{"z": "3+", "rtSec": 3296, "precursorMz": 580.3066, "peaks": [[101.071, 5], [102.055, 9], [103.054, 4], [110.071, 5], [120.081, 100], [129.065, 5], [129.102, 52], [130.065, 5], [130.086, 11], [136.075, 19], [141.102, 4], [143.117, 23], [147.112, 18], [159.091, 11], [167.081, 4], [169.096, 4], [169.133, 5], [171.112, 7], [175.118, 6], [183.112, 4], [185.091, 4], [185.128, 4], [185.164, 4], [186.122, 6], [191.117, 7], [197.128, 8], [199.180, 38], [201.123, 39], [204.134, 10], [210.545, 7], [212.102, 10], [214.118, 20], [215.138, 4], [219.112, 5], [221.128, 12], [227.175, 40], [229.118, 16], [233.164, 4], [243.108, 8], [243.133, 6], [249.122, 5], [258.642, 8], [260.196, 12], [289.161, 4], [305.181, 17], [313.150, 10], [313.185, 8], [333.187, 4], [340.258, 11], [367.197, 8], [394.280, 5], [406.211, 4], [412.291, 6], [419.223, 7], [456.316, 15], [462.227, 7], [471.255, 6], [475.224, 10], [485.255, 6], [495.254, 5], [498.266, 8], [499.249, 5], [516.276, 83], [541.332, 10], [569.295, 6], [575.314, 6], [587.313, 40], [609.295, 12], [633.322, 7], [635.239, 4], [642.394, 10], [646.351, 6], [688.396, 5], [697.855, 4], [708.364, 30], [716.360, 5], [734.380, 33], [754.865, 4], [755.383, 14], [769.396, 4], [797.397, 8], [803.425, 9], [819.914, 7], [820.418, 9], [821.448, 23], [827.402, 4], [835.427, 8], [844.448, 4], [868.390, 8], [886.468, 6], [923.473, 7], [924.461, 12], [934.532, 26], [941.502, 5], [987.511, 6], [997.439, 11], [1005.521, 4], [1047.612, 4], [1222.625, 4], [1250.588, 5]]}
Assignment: GLKLEFDTTFAPNTGK
Chance of being right: 0.99
PTMs: none
Elemental formula: C79H123N19O25
Theoretical neutral mass: 1737.8938 Da
Precursor mass error: +2.4 ppm
Matched intensity: 43%
Source protein: Voltage-dependent anion-selective channel protein 2-like (LOC116298539, A0A6P8ICS7)
Residues the ladder does not order: G1-L2, K3-L4
Fragment matches: {"120.081": "F immonium", "516.276": "y5", "129.102": "y1-H2O", "587.313": "y6", "734.380": "y7", "143.117": "a2", "147.112": "y1", "305.181": "y3", "130.086": "y1-NH3", "541.332": "b5", "204.134": "y2", "313.150": "int PNT", "803.425": "b7", "102.055": "E immonium", "835.427": "y8", "258.642": "y5^2+", "498.266": "y5-H2O", "419.223": "y4", "171.112": "b2", "886.468": "b8-H2O", "987.511": "b9-H2O", "186.122": "y2-H2O", "412.291": "b4", "394.280": "b4-H2O", "688.396": "b6", "499.249": "y5-NH3", "141.102": "b3-H2O^2+", "1005.521": "b9"}

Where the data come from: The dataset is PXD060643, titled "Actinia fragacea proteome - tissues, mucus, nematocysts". The sample was prepared from Actinia fragacea. Sample conditions: material: nematocysts; extract: SDT buffer protein extract, trypsin digest. The enzyme used for digestion was trypsin. These spectra were measured on Q Exactive HF.